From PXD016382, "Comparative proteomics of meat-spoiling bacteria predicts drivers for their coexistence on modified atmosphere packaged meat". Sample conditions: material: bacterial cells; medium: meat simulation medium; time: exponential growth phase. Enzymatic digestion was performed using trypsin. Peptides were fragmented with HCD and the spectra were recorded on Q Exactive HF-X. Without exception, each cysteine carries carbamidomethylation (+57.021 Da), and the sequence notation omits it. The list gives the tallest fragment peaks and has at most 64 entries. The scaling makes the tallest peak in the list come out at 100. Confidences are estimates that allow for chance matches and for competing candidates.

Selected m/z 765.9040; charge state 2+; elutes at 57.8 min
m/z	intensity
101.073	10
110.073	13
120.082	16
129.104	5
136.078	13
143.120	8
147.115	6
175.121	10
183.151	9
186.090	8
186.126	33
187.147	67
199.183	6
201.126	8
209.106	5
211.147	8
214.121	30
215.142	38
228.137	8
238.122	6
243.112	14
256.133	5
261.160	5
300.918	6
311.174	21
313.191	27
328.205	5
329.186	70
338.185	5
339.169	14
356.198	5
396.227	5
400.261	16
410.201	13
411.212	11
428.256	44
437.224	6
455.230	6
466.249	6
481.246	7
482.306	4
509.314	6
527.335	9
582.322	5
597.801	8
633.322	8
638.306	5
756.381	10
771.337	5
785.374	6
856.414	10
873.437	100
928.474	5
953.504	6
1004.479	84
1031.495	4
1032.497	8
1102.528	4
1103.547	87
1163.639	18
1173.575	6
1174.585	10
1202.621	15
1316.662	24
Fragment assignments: 175.121: y1+ +R, 466.249: y4+ +GYA, 873.437: y7+ +PYF, 437.224: y7++, 1004.479: y8+ +M, 1103.547: y9+ +V, 1202.621: y10+ +V, 1316.662: y11+ +N, 215.142: b2+ +TI, 329.186: b3+ +N, 428.256: b4+ +V, 856.414: y7-NH3+, 311.174: b3-H2O+, 509.314: b5-H2O+, 187.147: a2+, 400.261: a4+, 186.126: NV-CO internal, 214.121: NV internal, 228.137: IN internal, 313.191: NVV internal, 120.082: imm F, 136.078: imm Y
Candidate: TINVVMPYFGYAR
Assignment confidence: 0.99
Other contenders: none close
PTMs: none; Molecular formula: C72H107N17O18S; Precursor error: +15.3 ppm; Share of listed intensity explained: 70%; Bonds covered: 7 of 12; Source protein: Putative ribose-phosphate pyrophosphokinase (prs, A0AAW9K5U8); Location: 90-102; Neutral mass: 1529.793 Da; Order taken from the database: T1-I2, P7-F9, G10-A12